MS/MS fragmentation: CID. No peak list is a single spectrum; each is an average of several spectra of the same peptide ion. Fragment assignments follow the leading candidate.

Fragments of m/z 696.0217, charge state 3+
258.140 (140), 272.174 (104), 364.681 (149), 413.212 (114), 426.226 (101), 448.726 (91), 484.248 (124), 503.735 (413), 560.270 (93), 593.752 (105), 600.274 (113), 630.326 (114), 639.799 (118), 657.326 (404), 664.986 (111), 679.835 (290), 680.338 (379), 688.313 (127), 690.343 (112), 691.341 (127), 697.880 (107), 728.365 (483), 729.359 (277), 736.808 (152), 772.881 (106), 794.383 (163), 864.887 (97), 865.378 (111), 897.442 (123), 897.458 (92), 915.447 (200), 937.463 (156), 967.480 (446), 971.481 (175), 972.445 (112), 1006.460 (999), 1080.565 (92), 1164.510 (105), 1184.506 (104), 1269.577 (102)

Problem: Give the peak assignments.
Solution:
  413.21 y3 +HEK
  560.27 y4 +F
  657.33 y5 +P
  794.38 y6 +H
  1006.46 y8 +PD
  503.74 y8^2
  679.84 y12^2
  772.88 y13^2 +W
  915.45 y16^2 +DAV
  728.37 b6
  364.68 b6^2
  448.73 b8^2 +PA
  967.48 b9 +A
  484.25 b9^2
  1080.57 b10 +L
  258.14 y2-H2O
  897.44 b16-NH3^2
  690.34 p-NH3^3
  680.34 y12^2+i
  729.36 b6+i

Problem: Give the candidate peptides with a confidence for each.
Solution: KQDAVWPAALPDHPFHEK
Probability correct: 99%

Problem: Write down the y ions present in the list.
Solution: y3, y4, y5, y6, y8, y12, y13 and y16.